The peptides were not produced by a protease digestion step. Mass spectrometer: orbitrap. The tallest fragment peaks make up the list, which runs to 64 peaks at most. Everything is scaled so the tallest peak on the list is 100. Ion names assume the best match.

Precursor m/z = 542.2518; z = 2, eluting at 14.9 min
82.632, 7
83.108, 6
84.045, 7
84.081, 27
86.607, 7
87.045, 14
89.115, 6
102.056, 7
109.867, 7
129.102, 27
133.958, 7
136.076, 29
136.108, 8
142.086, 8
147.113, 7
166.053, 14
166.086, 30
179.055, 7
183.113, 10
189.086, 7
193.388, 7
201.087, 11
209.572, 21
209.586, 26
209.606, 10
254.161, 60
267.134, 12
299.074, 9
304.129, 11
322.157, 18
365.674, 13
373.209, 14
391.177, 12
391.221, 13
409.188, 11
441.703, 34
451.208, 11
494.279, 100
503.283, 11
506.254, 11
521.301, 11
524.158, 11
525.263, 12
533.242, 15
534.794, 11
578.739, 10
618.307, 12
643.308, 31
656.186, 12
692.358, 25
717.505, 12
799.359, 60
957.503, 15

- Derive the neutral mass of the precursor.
  1082.489 Da [(m/z − 1.00728) × 2].

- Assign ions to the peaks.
  166.086 [y1], 267.134 [y2], 254.161 [b2], 391.221 [b3], 643.308 [b5], 322.157 [b5 2+], 365.674 [b6 2+], 409.188 [b7 2+], 373.209 [b3-H2O], 799.359 [b7-H2O], 533.242 [parent-H2O 2+]

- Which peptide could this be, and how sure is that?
  RPHHDSSTF
Probability: 0.99

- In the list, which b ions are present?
  b2, b3, b5, b6 and b7.

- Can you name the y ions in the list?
  y1 and y2.

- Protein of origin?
  Multifunctional procollagen lysine hydroxylase and glycosyltransferase LH3 (PLOD3, O60568), residues 665 to 673.

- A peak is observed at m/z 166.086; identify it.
  It is y1 at m/z 166.086: the last residue (F), charge 1+.